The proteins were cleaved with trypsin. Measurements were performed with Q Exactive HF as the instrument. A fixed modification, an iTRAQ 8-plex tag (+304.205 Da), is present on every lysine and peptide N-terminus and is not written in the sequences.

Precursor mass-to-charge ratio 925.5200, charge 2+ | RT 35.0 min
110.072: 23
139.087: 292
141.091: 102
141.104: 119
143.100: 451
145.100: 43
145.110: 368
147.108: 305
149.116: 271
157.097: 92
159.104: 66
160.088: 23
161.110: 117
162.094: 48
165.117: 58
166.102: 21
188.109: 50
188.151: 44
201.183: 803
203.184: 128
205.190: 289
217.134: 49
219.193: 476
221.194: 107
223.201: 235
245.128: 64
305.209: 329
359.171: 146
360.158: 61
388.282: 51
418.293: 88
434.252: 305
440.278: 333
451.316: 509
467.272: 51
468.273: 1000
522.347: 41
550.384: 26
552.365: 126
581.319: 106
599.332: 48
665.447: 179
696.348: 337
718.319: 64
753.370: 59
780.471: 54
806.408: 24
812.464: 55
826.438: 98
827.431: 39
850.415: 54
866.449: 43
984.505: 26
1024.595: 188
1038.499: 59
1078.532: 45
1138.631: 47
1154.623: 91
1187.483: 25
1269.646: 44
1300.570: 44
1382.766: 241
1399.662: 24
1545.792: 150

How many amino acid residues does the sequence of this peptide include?
Length: 10 residues.

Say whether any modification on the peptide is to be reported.
None to report.

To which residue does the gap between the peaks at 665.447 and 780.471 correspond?
Measured gap 115.024 versus residue mass 115.027: a match to aspartate (D).

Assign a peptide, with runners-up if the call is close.
YPFNPFDLTK
Probability: 99%

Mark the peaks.
305.209 (cleaved tag) | 359.171 (int(PFN)) | 440.278 (a1+) | 451.316 (y1+) | 468.273 (b1+) | 552.365 (y2+) | 665.447 (y3+) | 718.319 (int(PFNPFD)) | 780.471 (y4+) | 826.438 (b4+) | 1024.595 (y6+) | 1138.631 (y7+) | 1382.766 (y9+)

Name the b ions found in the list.
b1 and b4.

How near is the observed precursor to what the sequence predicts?
The error is +1.0 ppm, given a calculated m/z of 925.5190.

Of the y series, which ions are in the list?
y1, y2, y3, y4, y6, y7 and y9.

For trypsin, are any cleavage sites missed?
None present.